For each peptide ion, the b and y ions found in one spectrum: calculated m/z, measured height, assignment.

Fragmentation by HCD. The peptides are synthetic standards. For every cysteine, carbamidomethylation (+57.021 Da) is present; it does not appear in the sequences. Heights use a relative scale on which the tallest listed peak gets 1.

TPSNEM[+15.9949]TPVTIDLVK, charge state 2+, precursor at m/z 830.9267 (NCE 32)
1462.746;0.13 (y13)
1415.672;0.02 (b13)
1375.714;0.09 (y12)
1302.588;0.17 (b12)
1261.671;0.10 (y11)
1187.561;0.03 (b11)
1132.628;0.20 (y10)
1074.477;0.06 (b10)
985.593;0.37 (y9)
973.430;0.22 (b9)
884.545;1.00 (y8)
787.492;0.05 (y7)
780.403;0.37 (y14²⁺)
777.308;0.23 (b7)
731.877;0.02 (y13²⁺)
688.424;0.32 (y6)
676.261;0.14 (b6)
587.376;0.15 (y5)
529.225;0.31 (b5)
493.300;0.01 (y9²⁺)
474.292;0.39 (y4)
442.776;0.05 (y8²⁺)
400.183;0.20 (b4)
359.265;0.25 (y3)
286.140;0.12 (b3)
246.181;0.31 (y2)
199.108;0.33 (b2)
147.113;0.40 (y1)

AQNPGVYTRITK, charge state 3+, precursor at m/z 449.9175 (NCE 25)
1034.599;0.01 (y9)
937.547;0.06 (y8)
880.525;0.04 (y7)
781.457;0.15 (y6)
638.854;0.04 (y11²⁺)
618.393;0.04 (y5)
574.825;1.00 (y10²⁺)
517.803;0.93 (y9²⁺)
517.346;0.01 (y4)
469.277;0.09 (y8²⁺)
468.220;0.01 (b5)
440.766;0.02 (y7²⁺)
391.232;0.03 (y6²⁺)
361.245;0.01 (y3)
314.146;0.08 (b3)
309.700;0.01 (y5²⁺)
248.160;0.02 (y2)
200.103;0.36 (b2)
147.113;0.03 (y1)

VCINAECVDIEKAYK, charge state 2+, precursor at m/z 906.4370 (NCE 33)
1552.768;0.04 (y13)
1439.683;0.20 (y12)
1325.641;0.17 (y11)
1254.604;0.23 (y10)
1125.561;0.20 (y9)
866.462;0.17 (y7)
751.435;0.16 (y6)
720.345;0.09 (y12²⁺)
638.351;0.15 (y5)
558.270;0.09 (b5)
509.308;0.19 (y4)
381.213;0.13 (y3)
373.190;0.10 (b3)
310.176;0.16 (y2)
260.106;1.00 (b2)
147.113;0.09 (y1)

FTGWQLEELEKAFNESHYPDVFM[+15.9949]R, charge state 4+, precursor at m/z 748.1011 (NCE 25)
1185.557;0.03 (y19²⁺)
1129.015;0.04 (y18²⁺)
1064.494;0.02 (y17²⁺)
1023.981;0.02 (b17²⁺)
948.110;0.26 (y23³⁺)
943.434;0.10 (y7)
943.431;0.10 (y15²⁺)
914.427;1.00 (y22³⁺)
895.420;0.13 (y21³⁺)
878.909;0.03 (y14²⁺)
862.409;0.02 (b7)
833.393;0.32 (y20³⁺)
814.862;0.05 (y13²⁺)
790.707;0.24 (y19³⁺)
780.371;0.31 (y6)
779.343;0.04 (y12²⁺)
753.013;0.11 (y18³⁺)
737.344;0.11 (b18³⁺)
733.367;0.04 (b6)
716.859;0.02 (b12²⁺)
709.998;0.05 (y17³⁺)
705.809;0.02 (y11²⁺)
683.318;0.06 (y5)
682.990;0.04 (b17³⁺)
666.984;0.02 (y16³⁺)
620.283;0.03 (b5)
586.275;0.03 (y14³⁺)
584.266;0.06 (y9²⁺)
568.291;0.04 (y4)
540.750;0.04 (y8²⁺)
492.224;0.05 (b4)
472.221;0.03 (y7²⁺)
390.689;0.04 (y6²⁺)
306.145;0.03 (b3)
249.123;0.48 (b2)
175.119;0.02 (y1)

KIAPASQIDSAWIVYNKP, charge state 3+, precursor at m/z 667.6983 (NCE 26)
1268.663;0.28 (b12)
1192.600;0.13 (y10)
1082.584;0.75 (b11)
1077.573;0.09 (y9)
1011.547;0.14 (b10)
990.541;0.09 (y8)
924.515;0.18 (b9)
919.504;0.48 (y7)
879.465;0.06 (b16²⁺)
809.488;0.15 (b8)
740.912;0.18 (b14²⁺)
733.424;0.62 (y6)
696.404;0.49 (b7)
691.377;0.39 (b13²⁺)
634.835;0.50 (b12²⁺)
620.340;1.00 (y5)
541.796;0.28 (b11²⁺)
521.272;0.78 (y4)
506.277;0.23 (b10²⁺)
481.313;0.13 (b5)
462.761;0.06 (b9²⁺)
460.255;0.21 (y7²⁺)
405.248;0.05 (b8²⁺)
367.216;0.09 (y6²⁺)
358.208;0.25 (y3)
313.223;0.39 (b3)
310.674;0.04 (y5²⁺)
244.166;0.20 (y2)
242.186;0.09 (b2)
116.071;0.71 (y1)

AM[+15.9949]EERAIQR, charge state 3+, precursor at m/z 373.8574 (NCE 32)
524.764;0.22 (y8²⁺)
487.299;0.33 (y4)
451.246;1.00 (y7²⁺)
416.262;0.13 (y3)
386.725;0.82 (y6²⁺)
322.204;0.38 (y5²⁺)
303.178;0.21 (y2)
175.119;0.67 (y1)

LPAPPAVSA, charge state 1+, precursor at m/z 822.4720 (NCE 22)
733.424;0.14 (b8)
709.388;0.08 (y8)
646.392;0.60 (b7)
612.335;0.15 (y7)
547.324;0.11 (b6)
541.298;1.00 (y6)
476.287;0.01 (b5)
444.245;0.02 (y5)
379.234;0.07 (b4)
282.181;0.01 (b3)
211.144;0.01 (b2)

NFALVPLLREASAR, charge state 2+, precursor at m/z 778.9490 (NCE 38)
1382.779;0.03 (b13)
1311.742;0.01 (b12)
1295.779;0.02 (y12)
1224.742;0.03 (y11)
1224.710;0.03 (b11)
1153.673;0.04 (b10)
1111.658;0.04 (y10)
1024.630;0.01 (b9)
1012.590;0.20 (y9)
915.537;0.01 (y8)
802.453;0.01 (y7)
755.445;0.01 (b7)
721.928;0.04 (y13²⁺)
689.369;0.01 (y6)
648.393;0.06 (y12²⁺)
642.361;0.01 (b6)
612.875;0.04 (y11²⁺)
556.333;0.05 (y10²⁺)
545.308;0.03 (b5)
533.268;0.06 (y5)
506.799;0.18 (y9²⁺)
446.240;0.23 (b4)
404.225;0.13 (y4)
401.730;0.01 (y7²⁺)
333.156;1.00 (b3)
262.119;0.65 (b2)
246.156;0.02 (y2)
175.119;0.26 (y1)

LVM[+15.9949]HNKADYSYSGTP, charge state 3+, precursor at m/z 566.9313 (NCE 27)
1175.551;0.01 (b10)
1088.519;0.03 (b9)
925.456;0.04 (b8)
793.351;0.04 (y14²⁺)
792.362;0.14 (b14²⁺)
741.838;0.19 (b13²⁺)
739.392;0.01 (b6)
713.327;0.07 (b12²⁺)
670.299;0.05 (y12²⁺)
669.811;0.06 (b11²⁺)
611.297;0.04 (b5)
588.279;0.07 (b10²⁺)
544.763;0.03 (b9²⁺)
497.254;0.01 (b4)
463.232;0.06 (b8²⁺)
405.718;0.02 (b7²⁺)
370.200;0.02 (b6²⁺)
360.195;0.05 (b3)
217.118;0.05 (y2)
213.160;0.07 (b2)
116.071;1.00 (y1)

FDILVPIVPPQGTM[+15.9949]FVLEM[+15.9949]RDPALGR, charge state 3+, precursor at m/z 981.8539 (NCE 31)
1284.688;0.01 (y23²⁺)
1228.145;0.06 (y22²⁺)
1178.611;1.00 (y21²⁺)
1073.543;0.05 (y19²⁺)
1024.009;0.28 (y18²⁺)
975.482;0.03 (y17²⁺)
931.478;0.02 (y8)
798.476;0.06 (b7)
685.392;0.02 (b6)
628.341;0.01 (y6)
588.339;0.17 (b5)
513.314;0.63 (y5)
489.271;0.42 (b4)
376.187;0.80 (b3)
345.224;0.01 (y3)
263.103;0.15 (b2)
232.140;0.01 (y2)
175.119;0.02 (y1)